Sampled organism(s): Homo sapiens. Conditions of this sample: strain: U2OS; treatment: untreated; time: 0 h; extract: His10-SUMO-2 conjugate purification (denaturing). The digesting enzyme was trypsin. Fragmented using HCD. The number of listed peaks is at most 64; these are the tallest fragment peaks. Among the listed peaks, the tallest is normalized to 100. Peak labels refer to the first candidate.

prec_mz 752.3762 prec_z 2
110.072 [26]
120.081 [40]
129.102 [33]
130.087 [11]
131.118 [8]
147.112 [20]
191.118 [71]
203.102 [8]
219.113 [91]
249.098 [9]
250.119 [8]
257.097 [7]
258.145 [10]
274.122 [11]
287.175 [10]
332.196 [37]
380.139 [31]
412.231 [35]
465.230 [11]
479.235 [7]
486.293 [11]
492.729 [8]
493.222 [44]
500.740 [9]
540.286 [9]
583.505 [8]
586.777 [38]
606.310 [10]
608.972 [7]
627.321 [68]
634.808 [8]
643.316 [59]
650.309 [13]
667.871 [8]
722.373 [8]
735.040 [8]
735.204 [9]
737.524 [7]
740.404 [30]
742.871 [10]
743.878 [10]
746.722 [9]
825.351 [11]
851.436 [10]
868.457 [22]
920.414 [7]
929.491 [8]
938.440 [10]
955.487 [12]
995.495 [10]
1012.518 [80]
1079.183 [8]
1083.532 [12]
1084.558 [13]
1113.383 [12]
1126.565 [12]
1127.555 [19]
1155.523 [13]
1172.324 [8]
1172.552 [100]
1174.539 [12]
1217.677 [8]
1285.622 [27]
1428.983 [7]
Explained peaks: y1 +K = 147.112; y3 +HQ = 412.231; y4 +Q = 540.286; y5 +S = 627.321; y6 +L = 740.404; y7 +Q = 868.457; y8 +S = 955.487; y9 +G = 1012.518; y10 +C(cam) = 1172.552; y10²⁺ = 586.777; y11 +I = 1285.622; y11²⁺ = 643.316; b2 +AF = 219.113; b3 +I = 332.196; y1-H2O = 129.102; y1-NH3 = 130.087; y2-NH3 = 258.145; y7-NH3 = 851.436; y9-NH3 = 995.495; y10-NH3 = 1155.523; y11-NH3²⁺ = 634.808; a2 = 191.118; internal IC(cam) = 274.122; imm H = 110.072; imm F = 120.081
Proposed peptide: AFIC(cam)GSQLSQHQK
P(correct): 99%
Alternative assignments: n/a
Modifications: carbamidomethylation on C4
Chemical formula: C64H102N20O20S
Calculated mass: 1502.7300 Da
Precursor mass error: +5.2 ppm
Source protein: Zinc finger protein 420 (ZNF420, Q8TAQ5)
Position in protein: 315-327
Protein's organism: Homo sapiens
Measured neutral mass: 1502.738 Da
Residues whose order the peaks leave open: A1-F2, H11-Q12